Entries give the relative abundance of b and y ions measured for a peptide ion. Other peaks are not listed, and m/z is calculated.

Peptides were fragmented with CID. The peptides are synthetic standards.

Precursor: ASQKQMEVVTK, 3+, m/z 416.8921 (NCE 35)
124.584   1 = y2²⁺
147.113   3 = y1
159.076   21 = b2
174.118   1 = y3²⁺
208.119   1 = b4²⁺
223.652   7 = y4²⁺
248.160   9 = y2
272.148   5 = b5²⁺
287.135   2 = b3
288.174   2 = y5²⁺
337.668   9 = b6²⁺
347.229   31 = y3
353.694   13 = y6²⁺
402.189   31 = b7²⁺
417.723   1 = y7²⁺
446.297   58 = y4
451.724   15 = b8²⁺
481.771   31 = y8²⁺
501.258   3 = b9²⁺
543.289   13 = b5
545.800   100 = y9²⁺
551.782   6 = b10²⁺
575.340   37 = y5
589.316   47 = y10²⁺
674.329   5 = b6
706.380   11 = y6
803.372   7 = b7
834.439   3 = y7
902.440   2 = b8
962.534   1 = y8
1001.508   1 = b9
1090.593   1 = y9

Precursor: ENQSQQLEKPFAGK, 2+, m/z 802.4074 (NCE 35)
244.093   1 = b2
275.171   11 = y3
372.151   4 = b3
422.240   7 = y4
445.261   1 = y8²⁺
459.183   2 = b4
509.290   1 = y9²⁺
519.293   100 = y5
543.265   1 = b9²⁺
573.319   4 = y10²⁺
587.242   5 = b5
591.791   1 = b10²⁺
616.835   12 = y11²⁺
647.388   76 = y6
665.325   2 = b11²⁺
680.865   18 = y12²⁺
715.301   9 = b6
729.355   7 = b13²⁺
737.886   34 = y13²⁺
776.430   49 = y7
828.385   10 = b7
889.514   43 = y8
957.427   20 = b8
1017.573   25 = y9
1085.522   7 = b9
1145.631   10 = y10
1182.575   2 = b10
1232.663   22 = y11
1329.643   5 = b11
1360.722   2 = y12
1400.680   8 = b12
1457.702   5 = b13
1474.765   1 = y13

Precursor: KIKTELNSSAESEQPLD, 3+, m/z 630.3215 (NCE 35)
242.186   1 = b2
247.129   1 = y2
300.689   1 = b5²⁺
344.182   16 = y3
357.231   1 = b6²⁺
370.281   1 = b3
414.253   1 = b7²⁺
457.769   1 = b8²⁺
471.329   1 = b4
472.240   1 = y4
501.285   1 = b9²⁺
536.803   2 = b10²⁺
600.372   1 = b5
601.283   5 = y5
601.325   5 = b11²⁺
644.841   1 = b12²⁺
688.315   1 = y6
709.362   5 = b13²⁺
713.456   1 = b6
773.391   100 = b14²⁺
817.357   1 = y7
821.918   6 = b15²⁺
824.389   1 = y15²⁺
827.499   1 = b7
878.460   20 = b16²⁺
888.395   1 = y8
914.531   1 = b8
975.427   1 = y9
1001.563   1 = b9
1062.459   1 = y10
1072.600   1 = b10
1176.501   1 = y11
1201.642   1 = b11
1417.717   1 = b13

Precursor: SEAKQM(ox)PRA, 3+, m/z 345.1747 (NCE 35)
172.108   1 = y3²⁺
217.082   15 = b2
245.626   1 = y4²⁺
246.156   1 = y2
272.640   1 = b5²⁺
288.119   1 = b3
309.655   1 = y5²⁺
343.209   1 = y3
373.703   3 = y6²⁺
394.684   1 = b7²⁺
409.221   100 = y7²⁺
416.214   1 = b4
472.735   1 = b8²⁺
473.742   5 = y8²⁺
490.244   1 = y4
544.273   1 = b5
618.303   1 = y5
691.308   1 = b6

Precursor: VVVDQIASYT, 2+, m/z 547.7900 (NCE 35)
199.144   16 = b2
283.129   26 = y2
298.213   14 = b3
370.161   23 = y3
413.239   5 = b4
441.198   74 = y4
541.298   16 = b5
554.282   10 = y5
654.382   100 = b6
682.341   7 = y6
725.419   70 = b7
797.368   30 = y7
812.451   37 = b8
896.436   17 = y8
975.515   79 = b9
995.504   2 = y9

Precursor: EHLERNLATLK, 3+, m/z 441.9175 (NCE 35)
147.113   4 = y1
255.121   1 = b4²⁺
260.197   1 = y2
267.109   9 = b2
333.172   2 = b5²⁺
361.245   4 = y3
380.193   4 = b3
408.259   19 = y7²⁺
432.282   21 = y4
446.735   1 = b7²⁺
472.780   42 = y8²⁺
482.254   3 = b8²⁺
509.235   1 = b4
529.322   100 = y9²⁺
532.778   6 = b9²⁺
545.366   4 = y5
589.320   8 = b10²⁺
597.851   5 = y10²⁺
659.409   2 = y6
892.464   1 = b7

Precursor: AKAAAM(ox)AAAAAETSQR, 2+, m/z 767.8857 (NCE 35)
271.176   5 = b3
303.178   2 = y2
342.214   12 = b4
387.202   2 = b9²⁺
390.210   12 = y3
413.251   17 = b5
458.239   3 = b11²⁺
488.246   1 = y10²⁺
491.257   47 = y4
560.286   13 = b6
616.801   1 = b14²⁺
620.300   38 = y5
631.323   26 = b7
668.320   3 = y14²⁺
691.337   69 = y6
702.360   28 = b8
732.367   11 = y15²⁺
762.374   33 = y7
773.397   3 = b9
833.411   98 = y8
844.435   30 = b10
904.448   100 = y9
915.472   22 = b11
975.485   70 = y10
1044.514   23 = b12
1122.521   48 = y11
1145.562   7 = b13
1193.558   31 = y12
1232.594   2 = b14
1264.595   28 = y13
1335.632   26 = y14
1360.653   6 = b15

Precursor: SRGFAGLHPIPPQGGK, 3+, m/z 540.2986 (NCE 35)
195.111   1 = y4²⁺
204.134   1 = y2
224.619   1 = b4²⁺
243.637   1 = y5²⁺
244.140   2 = b2
260.137   1 = b5²⁺
261.156   3 = y3
292.164   9 = y6²⁺
301.162   1 = b3
345.190   1 = b7²⁺
389.214   1 = y4
397.232   20 = y8²⁺
413.720   80 = b8²⁺
448.230   2 = b4
462.246   11 = b9²⁺
465.761   13 = y9²⁺
486.267   4 = y5
518.788   38 = b10²⁺
519.267   18 = b5
522.303   14 = y10²⁺
567.314   9 = b11²⁺
576.289   3 = b6
583.320   100 = y6
586.333   1 = y12²⁺
615.841   2 = b12²⁺
679.870   9 = b13²⁺
688.378   10 = y14²⁺
689.373   73 = b7
696.404   12 = y7
708.381   3 = b14²⁺
736.891   10 = b15²⁺
766.428   1 = y15²⁺
793.457   100 = y8
826.432   50 = b8
923.485   1 = b9
930.516   1 = y9
1036.569   10 = b10
1043.600   1 = y10
1100.621   1 = y11

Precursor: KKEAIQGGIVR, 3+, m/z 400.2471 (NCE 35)
129.102   2 = b2²⁺
175.119   5 = y1
194.139   1 = y3²⁺
222.650   1 = y4²⁺
229.142   1 = b4²⁺
251.161   2 = y5²⁺
257.197   1 = b2
274.187   16 = y2
285.684   12 = b5²⁺
315.190   9 = y6²⁺
349.713   9 = b6²⁺
371.732   2 = y7²⁺
378.224   3 = b7²⁺
386.240   1 = b3
387.271   5 = y3
406.735   1 = b8²⁺
444.293   17 = y4
457.277   2 = b4
463.277   2 = b9²⁺
471.772   1 = y9²⁺
501.314   100 = y5
512.811   1 = b10²⁺
535.819   23 = y10²⁺
570.361   13 = b5
629.373   15 = y6
698.420   1 = b6
742.457   1 = y7
755.441   1 = b7
812.462   1 = b8
813.494   1 = y8
925.547   1 = b9
942.537   1 = y9

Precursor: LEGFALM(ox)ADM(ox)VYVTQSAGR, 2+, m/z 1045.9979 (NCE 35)
300.155   1 = b3
303.178   1 = y3
390.210   18 = y4
447.224   3 = b4
518.261   21 = b5
518.268   21 = y5
564.279   1 = y10²⁺
619.316   100 = y6
631.345   9 = b6
657.311   1 = y12²⁺
718.384   54 = y7
730.829   3 = y13²⁺
778.380   12 = b7
787.371   7 = y14²⁺
822.890   4 = y15²⁺
849.417   8 = b8
881.448   71 = y8
896.424   4 = y16²⁺
924.935   24 = y17²⁺
964.444   13 = b9
980.516   21 = y9
989.456   5 = y18²⁺
1111.480   7 = b10
1127.551   23 = y10
1210.548   24 = b11
1242.578   39 = y11
1313.615   56 = y12
1373.612   21 = b12
1460.651   54 = y13
1472.680   38 = b13
1573.728   31 = b14
1573.735   31 = y14
1644.772   12 = y15
1701.786   10 = b15
1788.818   4 = b16
1848.862   2 = y17
1859.855   3 = b17
1916.877   2 = b18

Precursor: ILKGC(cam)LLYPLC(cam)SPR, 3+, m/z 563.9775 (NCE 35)
175.119   1 = y1
180.106   1 = y3²⁺
227.175   2 = b2
260.121   1 = y4²⁺
272.172   1 = y2
286.665   1 = b5²⁺
343.207   1 = b6²⁺
355.270   8 = b3
359.204   4 = y3
365.189   100 = y6²⁺
399.749   7 = b7²⁺
412.292   1 = b4
446.721   30 = y7²⁺
481.281   25 = b8²⁺
503.263   3 = y8²⁺
519.234   18 = y4
529.807   4 = b9²⁺
572.323   5 = b5
586.349   6 = b10²⁺
632.318   7 = y5
639.820   1 = y10²⁺
666.364   3 = b11²⁺
668.331   1 = y11²⁺
685.407   8 = b6
709.880   1 = b12²⁺
729.371   96 = y6
732.379   6 = y12²⁺
758.407   1 = b13²⁺
788.921   1 = y13²⁺
798.491   21 = b7
892.435   15 = y7
961.554   32 = b8
1005.519   1 = y8
1058.607   1 = b9
1171.691   1 = b10
1278.633   1 = y10

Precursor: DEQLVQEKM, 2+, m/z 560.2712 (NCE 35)
245.077   16 = b2
268.131   1 = y4²⁺
278.153   23 = y2
317.665   1 = y5²⁺
373.135   27 = b3
374.207   3 = y6²⁺
407.196   25 = y3
438.236   19 = y7²⁺
486.219   100 = b4
502.758   2 = y8²⁺
535.254   74 = y4
585.288   81 = b5
634.323   47 = y5
713.346   15 = b6
747.407   33 = y6
842.389   41 = b7
875.466   22 = y7
970.484   45 = b8
1004.508   1 = y8

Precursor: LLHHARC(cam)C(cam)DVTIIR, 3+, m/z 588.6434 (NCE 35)
175.119   1 = y1
201.147   1 = y3²⁺
227.175   1 = b2
251.150   2 = b4²⁺
251.671   1 = y4²⁺
286.669   1 = b5²⁺
288.203   1 = y2
301.205   1 = y5²⁺
358.719   1 = y6²⁺
364.234   16 = b3
401.287   1 = y3
438.734   1 = y7²⁺
444.735   1 = b7²⁺
501.293   10 = b4
502.335   9 = y4
518.749   1 = y8²⁺
524.750   1 = b8²⁺
572.330   4 = b5
596.800   4 = y9²⁺
601.403   11 = y5
632.318   43 = y10²⁺
682.322   3 = b11²⁺
700.848   100 = y11²⁺
716.430   2 = y6
728.431   1 = b6
738.864   3 = b12²⁺
769.377   51 = y12²⁺
795.406   2 = b13²⁺
825.919   2 = y13²⁺
876.461   1 = y7
888.462   1 = b7
1036.491   1 = y8
1048.493   1 = b8
1163.520   1 = b9
1262.588   1 = b10
1263.630   1 = y10
1363.636   1 = b11

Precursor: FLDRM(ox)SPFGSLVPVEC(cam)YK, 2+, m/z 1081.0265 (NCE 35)
310.176   1 = y2
376.187   1 = b3
470.207   9 = y3
532.288   3 = b4
547.781   1 = y9²⁺
576.292   1 = y10²⁺
577.769   1 = b10²⁺
599.249   6 = y4
679.323   1 = b5
698.318   1 = y5
698.352   1 = y12²⁺
732.371   1 = b13²⁺
766.355   3 = b6
781.905   1 = b14²⁺
795.371   100 = y6
846.427   1 = b15²⁺
863.408   1 = b7
893.437   15 = y15²⁺
894.439   19 = y7
926.442   6 = b16²⁺
950.950   7 = y16²⁺
1007.492   5 = y17²⁺
1007.523   5 = y8
1007.974   5 = b17²⁺
1010.476   3 = b8
1067.498   2 = b9
1094.555   1 = y9
1151.577   3 = y10
1154.530   2 = b10
1267.614   10 = b11
1298.645   1 = y11
1366.682   78 = b12
1395.698   7 = y12
1463.735   1 = b13
1482.730   2 = y13
1562.804   5 = b14
1629.765   2 = y14
1691.846   5 = b15
1851.877   1 = b16